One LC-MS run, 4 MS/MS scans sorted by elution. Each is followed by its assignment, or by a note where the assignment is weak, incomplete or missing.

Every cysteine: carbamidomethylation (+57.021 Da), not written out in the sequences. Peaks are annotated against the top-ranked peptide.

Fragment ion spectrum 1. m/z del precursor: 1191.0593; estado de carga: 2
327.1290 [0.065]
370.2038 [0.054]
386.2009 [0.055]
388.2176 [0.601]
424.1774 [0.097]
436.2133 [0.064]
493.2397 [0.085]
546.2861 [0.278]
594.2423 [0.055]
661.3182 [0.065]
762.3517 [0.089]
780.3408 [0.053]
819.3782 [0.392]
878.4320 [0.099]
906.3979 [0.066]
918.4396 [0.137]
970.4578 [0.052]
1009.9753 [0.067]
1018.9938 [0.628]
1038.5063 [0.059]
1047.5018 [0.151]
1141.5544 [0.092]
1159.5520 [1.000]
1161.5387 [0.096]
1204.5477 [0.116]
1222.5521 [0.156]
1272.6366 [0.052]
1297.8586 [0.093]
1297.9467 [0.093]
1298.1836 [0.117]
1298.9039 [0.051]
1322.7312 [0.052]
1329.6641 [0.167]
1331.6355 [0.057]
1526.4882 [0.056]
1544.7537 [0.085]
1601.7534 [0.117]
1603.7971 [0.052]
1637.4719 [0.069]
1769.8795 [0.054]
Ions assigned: no assignments
Peptide matches: unidentified

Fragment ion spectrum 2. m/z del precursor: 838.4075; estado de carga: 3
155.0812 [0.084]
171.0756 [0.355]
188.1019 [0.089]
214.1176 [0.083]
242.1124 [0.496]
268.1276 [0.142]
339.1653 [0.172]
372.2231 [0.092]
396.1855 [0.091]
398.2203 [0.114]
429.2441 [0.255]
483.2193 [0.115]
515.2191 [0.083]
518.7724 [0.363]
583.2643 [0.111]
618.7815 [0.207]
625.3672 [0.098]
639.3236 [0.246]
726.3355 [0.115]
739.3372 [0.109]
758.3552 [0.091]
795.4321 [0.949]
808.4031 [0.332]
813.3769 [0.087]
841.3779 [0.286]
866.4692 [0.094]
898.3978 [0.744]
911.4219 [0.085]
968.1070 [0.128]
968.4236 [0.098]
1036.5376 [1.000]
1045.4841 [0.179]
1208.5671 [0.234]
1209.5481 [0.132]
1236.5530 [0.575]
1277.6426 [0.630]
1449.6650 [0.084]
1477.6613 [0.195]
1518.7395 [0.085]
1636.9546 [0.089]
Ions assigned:
ion	m/z
y9+	1277.6426
y9++	639.3236
y12++	808.4031
b10+	1236.5530
b10++	618.7815
b13++	813.3769
b15++	968.4236
a10+	1208.5671
Peptide matches: {"TKCFEMTIPQFQNFYRQFK": "very low, 35%"}

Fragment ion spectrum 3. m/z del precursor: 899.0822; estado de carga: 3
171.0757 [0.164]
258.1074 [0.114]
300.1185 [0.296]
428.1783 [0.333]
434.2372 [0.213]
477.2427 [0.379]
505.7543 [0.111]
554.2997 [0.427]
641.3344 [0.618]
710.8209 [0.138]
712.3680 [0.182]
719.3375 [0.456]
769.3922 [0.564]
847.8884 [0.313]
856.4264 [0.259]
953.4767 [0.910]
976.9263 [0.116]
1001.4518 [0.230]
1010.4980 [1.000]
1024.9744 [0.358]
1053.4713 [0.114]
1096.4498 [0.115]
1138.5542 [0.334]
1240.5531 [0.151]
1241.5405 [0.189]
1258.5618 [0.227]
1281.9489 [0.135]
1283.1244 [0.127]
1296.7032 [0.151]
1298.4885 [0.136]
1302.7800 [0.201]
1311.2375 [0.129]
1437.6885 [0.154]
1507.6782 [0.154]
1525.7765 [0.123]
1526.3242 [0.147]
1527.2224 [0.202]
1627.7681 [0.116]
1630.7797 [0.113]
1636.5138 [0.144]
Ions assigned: no assignments
Peptide matches: unidentified

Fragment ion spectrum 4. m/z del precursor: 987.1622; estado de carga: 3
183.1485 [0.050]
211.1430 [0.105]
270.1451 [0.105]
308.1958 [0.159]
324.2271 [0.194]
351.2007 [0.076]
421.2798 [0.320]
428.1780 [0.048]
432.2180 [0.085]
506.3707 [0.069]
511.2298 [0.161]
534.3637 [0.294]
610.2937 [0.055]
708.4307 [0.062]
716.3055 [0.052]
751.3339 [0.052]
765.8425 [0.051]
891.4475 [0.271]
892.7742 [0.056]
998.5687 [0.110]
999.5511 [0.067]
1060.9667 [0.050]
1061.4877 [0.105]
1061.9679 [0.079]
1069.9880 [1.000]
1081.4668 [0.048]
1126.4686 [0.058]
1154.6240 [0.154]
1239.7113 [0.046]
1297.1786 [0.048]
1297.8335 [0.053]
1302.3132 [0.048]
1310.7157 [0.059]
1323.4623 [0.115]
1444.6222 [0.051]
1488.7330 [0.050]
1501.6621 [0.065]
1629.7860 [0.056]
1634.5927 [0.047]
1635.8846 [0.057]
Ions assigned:
ion	m/z
y3+	351.2007
y4+	511.2298
y5+	610.2937
y13+	1501.6621
y13++	751.3339
y19++	1069.9880
y24+++	891.4475
b7+	708.4307
b3-H2O+	270.1451
internal LPP	308.1958
internal PLL	324.2271
internal LPPL	421.2798
internal PSEN	428.1780
internal PPLLI	534.3637
Peptide matches: {"SSLPPLLIPPSENLGPHEEDQVVCGFK": "low, 60%"}

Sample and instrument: Sample source (organism): Homo sapiens. The study characterizes the extracellular matrix (ECM) composition of proliferative and dormant head and neck squamous cell carcinoma (HEp-3) xenografts to identify ECM niche components that instruct tumor cell dormancy. The described design also includes dormant D-HEp3 tumors with control versus DDR1 knockdown (4 tumors each). The proteins were cleaved with trypsin. Instrument for these spectra: LTQ Orbitrap Velos.